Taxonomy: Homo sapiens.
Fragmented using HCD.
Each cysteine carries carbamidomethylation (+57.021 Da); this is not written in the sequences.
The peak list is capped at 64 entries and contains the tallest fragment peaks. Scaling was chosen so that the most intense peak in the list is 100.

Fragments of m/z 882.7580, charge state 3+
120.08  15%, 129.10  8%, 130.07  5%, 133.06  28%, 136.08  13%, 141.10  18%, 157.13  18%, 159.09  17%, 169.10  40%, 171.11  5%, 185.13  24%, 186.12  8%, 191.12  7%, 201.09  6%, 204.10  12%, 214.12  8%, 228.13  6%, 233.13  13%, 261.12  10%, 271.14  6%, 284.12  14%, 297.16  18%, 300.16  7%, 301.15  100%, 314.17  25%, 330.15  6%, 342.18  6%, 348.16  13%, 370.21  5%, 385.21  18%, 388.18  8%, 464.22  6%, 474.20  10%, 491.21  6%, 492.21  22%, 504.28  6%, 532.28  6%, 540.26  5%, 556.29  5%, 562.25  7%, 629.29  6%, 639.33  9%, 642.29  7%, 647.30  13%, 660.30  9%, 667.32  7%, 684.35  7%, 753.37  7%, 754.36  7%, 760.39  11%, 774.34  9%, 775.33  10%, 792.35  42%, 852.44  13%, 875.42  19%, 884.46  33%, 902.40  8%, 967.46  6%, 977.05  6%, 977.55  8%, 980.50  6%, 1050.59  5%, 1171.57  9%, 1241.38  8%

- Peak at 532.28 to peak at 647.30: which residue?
  The difference is 115.02, which corresponds to aspartate (D), residue mass 115.03.

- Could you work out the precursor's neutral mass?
  Take the m/z, subtract 1.00728, multiply what remains by 3, and you get 2645.252 Da.

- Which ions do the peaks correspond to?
  120.08 = imm F | 133.06 = y1 | 136.08 = imm Y | 141.10 = PA-28 internal | 157.13 = a2 | 159.09 = imm W | 169.10 = PA internal | 185.13 = b2 | 186.12 = VN-28 internal | 201.09 = EA internal | 204.10 = y2 | 214.12 = VN internal | 228.13 = VQ internal | 233.13 = PY-28 internal | 261.12 = PY internal | 271.14 = GVN internal | 284.12 = y3-17 | 297.16 = PAQ internal | 301.15 = y3 | 314.17 = b3 | 330.15 = EAF-18 internal | 342.18 = NVQ internal | 348.16 = EAF internal | 370.21 = GVNV internal | 385.21 = b4 | 388.18 = y4 | 491.21 = FDLD internal | 492.21 = PYSGS internal | 504.28 = a5 | 532.28 = b5 | 540.26 = PAQWG internal | 629.29 = b6-18 | 639.33 = PAQWGV internal | 647.30 = b6 | 760.39 = b7 | 774.34 = y8-18 | 775.33 = y8-17 | 792.35 = y8 | 875.42 = b8 | 902.40 = y9-18 | 1171.57 = b11

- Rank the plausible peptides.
  ALEAFDLDPAQWGVNVQPYSGSPAN
ID confidence: 0.99
Could also be: none

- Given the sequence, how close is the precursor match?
  The calculated m/z is 882.7539, so the error is +4.7 ppm.

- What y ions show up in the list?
  y1, y2, y3, y4 and y8.

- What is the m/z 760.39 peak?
  The ion b7 accounts for m/z 760.39: the first 7 residues (ALEAFDL), charge 1+.

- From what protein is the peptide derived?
  Serine hydroxymethyltransferase, mitochondrial (SHMT2, P34897), residues 123 to 147.